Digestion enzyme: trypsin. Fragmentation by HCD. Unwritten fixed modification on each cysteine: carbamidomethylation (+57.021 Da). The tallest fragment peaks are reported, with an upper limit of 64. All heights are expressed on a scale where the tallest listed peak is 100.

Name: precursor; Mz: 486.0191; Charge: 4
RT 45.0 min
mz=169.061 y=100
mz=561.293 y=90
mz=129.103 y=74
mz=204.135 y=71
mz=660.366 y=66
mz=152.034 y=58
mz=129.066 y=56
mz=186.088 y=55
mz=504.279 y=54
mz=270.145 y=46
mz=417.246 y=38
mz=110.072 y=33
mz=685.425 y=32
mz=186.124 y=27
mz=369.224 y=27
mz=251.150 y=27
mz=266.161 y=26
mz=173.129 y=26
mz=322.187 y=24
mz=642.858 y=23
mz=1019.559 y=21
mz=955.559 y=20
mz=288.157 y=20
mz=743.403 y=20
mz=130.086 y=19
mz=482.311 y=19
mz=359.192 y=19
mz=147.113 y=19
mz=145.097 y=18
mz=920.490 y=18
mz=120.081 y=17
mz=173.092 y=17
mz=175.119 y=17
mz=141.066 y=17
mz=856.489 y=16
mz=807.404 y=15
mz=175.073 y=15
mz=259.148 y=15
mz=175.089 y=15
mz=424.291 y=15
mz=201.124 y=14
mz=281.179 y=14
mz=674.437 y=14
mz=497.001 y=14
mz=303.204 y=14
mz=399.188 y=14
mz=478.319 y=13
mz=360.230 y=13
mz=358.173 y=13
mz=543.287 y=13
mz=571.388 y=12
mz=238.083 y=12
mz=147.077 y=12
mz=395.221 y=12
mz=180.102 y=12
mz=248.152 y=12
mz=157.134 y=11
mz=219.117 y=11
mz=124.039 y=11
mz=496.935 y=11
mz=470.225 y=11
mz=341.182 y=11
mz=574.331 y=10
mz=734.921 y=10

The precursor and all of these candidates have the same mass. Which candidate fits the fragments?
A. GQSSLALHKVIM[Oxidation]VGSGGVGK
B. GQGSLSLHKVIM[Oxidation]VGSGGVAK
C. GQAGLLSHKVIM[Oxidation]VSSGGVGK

Choice A, GQSSLALHKVIM[Oxidation]VGSGGVGK.

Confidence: almost certain
Annotation: y1 at 147.113, y2 at 204.135, y3 at 303.204, y5 at 417.246, y6 at 504.279, y8 at 660.366, y9 at 807.404, y10 at 920.490, y11 at 1019.559, y12++ at 574.331, y13++ at 642.858, y15++ at 734.921, b2 at 186.088, y1-H2O at 129.103, y1-NH3 at 130.086, y2-H2O at 186.124, y7-H2O at 543.287, y9-CH4SO at 743.403, y10-CH4SO at 856.489, y11-CH4SO at 955.559, b2-NH3 at 169.061, int SS-CO at 147.077, int SL-CO at 173.129, int SS at 175.073, int SL at 201.124, int LH at 251.150, int HK at 266.161, int SSL-H2O at 270.145, int SSL at 288.157, int ALH at 322.187, int SSLA at 359.192, imm(H) at 110.072